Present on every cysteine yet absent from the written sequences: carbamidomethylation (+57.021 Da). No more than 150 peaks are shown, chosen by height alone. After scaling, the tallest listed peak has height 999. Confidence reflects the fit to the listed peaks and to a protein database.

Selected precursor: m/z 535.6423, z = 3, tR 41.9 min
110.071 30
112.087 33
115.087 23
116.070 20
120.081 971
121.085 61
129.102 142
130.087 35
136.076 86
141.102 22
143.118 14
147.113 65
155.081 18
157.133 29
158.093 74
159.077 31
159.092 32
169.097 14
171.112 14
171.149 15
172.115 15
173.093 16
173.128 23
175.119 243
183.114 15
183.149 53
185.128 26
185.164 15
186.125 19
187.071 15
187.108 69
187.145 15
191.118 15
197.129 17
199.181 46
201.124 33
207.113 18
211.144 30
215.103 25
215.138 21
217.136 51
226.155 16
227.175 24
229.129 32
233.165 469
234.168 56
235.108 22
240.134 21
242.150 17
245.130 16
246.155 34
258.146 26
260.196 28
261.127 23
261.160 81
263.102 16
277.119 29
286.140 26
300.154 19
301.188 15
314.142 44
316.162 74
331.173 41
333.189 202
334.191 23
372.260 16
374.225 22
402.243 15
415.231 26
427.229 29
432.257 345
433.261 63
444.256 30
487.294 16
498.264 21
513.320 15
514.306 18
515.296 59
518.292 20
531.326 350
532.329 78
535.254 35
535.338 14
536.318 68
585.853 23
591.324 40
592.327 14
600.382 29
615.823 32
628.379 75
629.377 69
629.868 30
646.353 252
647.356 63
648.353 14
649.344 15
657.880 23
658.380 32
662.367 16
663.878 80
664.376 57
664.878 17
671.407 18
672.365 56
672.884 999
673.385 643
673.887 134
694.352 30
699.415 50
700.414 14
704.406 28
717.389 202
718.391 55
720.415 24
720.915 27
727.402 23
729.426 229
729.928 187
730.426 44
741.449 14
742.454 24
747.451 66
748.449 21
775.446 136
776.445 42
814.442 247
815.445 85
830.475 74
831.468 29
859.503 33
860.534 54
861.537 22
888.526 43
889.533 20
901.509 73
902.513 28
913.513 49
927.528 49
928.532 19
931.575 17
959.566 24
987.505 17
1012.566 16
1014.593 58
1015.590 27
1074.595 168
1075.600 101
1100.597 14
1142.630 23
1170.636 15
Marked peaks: y1 at 175.119, y2 at 246.155, y3 at 333.189, y4 at 432.257, y5 at 531.326, y6 at 646.353, y7 at 717.389, y8 at 830.475, y9 at 901.509, y10 at 1014.593, y11 2+ at 585.853, y13 2+ at 672.884, y14 2+ at 729.426, b2 at 261.160, b5 at 591.324, b6 at 704.406, b7 at 775.446, b8 at 888.526, b9 at 959.566, b10 at 1074.595, y1-NH3 at 158.093, y2-NH3 at 229.129, y3-NH3 at 316.162, y4-NH3 at 415.231, y5-H2O at 513.320, y13-H2O 2+ at 663.878, y14-H2O 2+ at 720.415, y14-NH3 2+ at 720.915, a2 at 233.165, a7 at 747.451, a8 at 860.534, a9 at 931.575, LA-CO internal at 157.133, SA internal at 159.077, VS-H2O internal at 169.097, LS-CO internal at 173.128, LS-H2O internal at 183.114, LA internal at 185.128, AD internal at 187.071, VS internal at 187.108, LS internal at 201.124, DV internal at 215.103, VSA-H2O internal at 240.134, VSA internal at 258.146, ADV internal at 286.140, LAD internal at 300.154, SSR internal at 331.173, LSSR internal at 444.256, imm(R-NH3) at 112.087, imm(F) at 120.081, imm(F) isotope at 121.085, a2 isotope at 234.168, y3 isotope at 334.191, y4 isotope at 433.261, y5 isotope at 532.329, b5 isotope at 592.327, y6 isotope at 647.356, y13-H2O 2+ isotope at 664.376, y13-H2O 2+ 2nd isotope at 664.878, y13 2+ isotope at 673.385, y13 2+ 2nd isotope at 673.887, y7 isotope at 718.391, y14 2+ isotope at 729.928, y14 2+ 2nd isotope at 730.426, a7 isotope at 748.449, b7 isotope at 776.445, a8 isotope at 861.537, b8 isotope at 889.533, y9 isotope at 902.513, y10 isotope at 1015.590, b10 isotope at 1075.600
Candidates, best first:
1. FLSSRLALADVVSAR | confident, 99%
Elemental formula: C71H121N21O21
Monoisotopic mass: 1603.9046 Da
Precursor mass error: +0.3 ppm
Intensity explained: 75%
Backbone bonds with an ion: 13 of 14
Neutral mass: 1603.905 Da
Residues whose order the peaks leave open: none

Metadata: The experiment used HCD for fragmentation. Source: synthetic peptides.